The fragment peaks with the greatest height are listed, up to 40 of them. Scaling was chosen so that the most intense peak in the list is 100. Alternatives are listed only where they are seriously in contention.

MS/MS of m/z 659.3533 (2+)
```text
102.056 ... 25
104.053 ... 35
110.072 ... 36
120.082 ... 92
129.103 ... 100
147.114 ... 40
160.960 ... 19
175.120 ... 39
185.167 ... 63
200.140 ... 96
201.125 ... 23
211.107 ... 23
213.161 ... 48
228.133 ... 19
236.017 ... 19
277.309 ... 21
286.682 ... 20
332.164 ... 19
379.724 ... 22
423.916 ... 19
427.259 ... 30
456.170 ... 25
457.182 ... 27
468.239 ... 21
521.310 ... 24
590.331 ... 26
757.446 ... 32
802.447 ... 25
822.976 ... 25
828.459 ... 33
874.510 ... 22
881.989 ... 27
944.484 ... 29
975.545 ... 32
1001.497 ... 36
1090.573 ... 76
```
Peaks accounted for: 147.114 -> y1 +K, 521.310 -> y4 +FNL, 757.446 -> y6 +HV, 828.459 -> y7 +A, 975.545 -> y8 +F, 1090.573 -> y9 +D, 228.133 -> b2 +NI, 129.103 -> y1-H2O, 211.107 -> b2-NH3, 200.140 -> a2, 110.072 -> H immonium, 120.082 -> F immonium
Interpretation: NIDFAHVFNLK [near certain]
Calculated monoisotopic mass: 1316.6877 Da
Error: +3.3 ppm
Matched intensity: 48%
Cleavages seen: 6 of 10
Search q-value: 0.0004
Protein: Cupin domain protein (DEACI_0772, A0A8S0W3G4)
Taxon: Acididesulfobacillus acetoxydans
Observed mass: 1316.692 Da

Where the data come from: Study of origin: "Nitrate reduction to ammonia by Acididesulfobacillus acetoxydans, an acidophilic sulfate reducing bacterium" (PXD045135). Sample origin: Acididesulfobacillus acetoxydans. Experimental condition: strain: DSM 29876; material: cells; medium: anoxic basal medium with glycerol and yeast extract; time: mid-exponential phase; treatment: nitrate as electron acceptor (20 mM nitrate). The protease here was trypsin. The peptide ions were fragmented by HCD; the mass spectrometer was Orbitrap Exploris 480.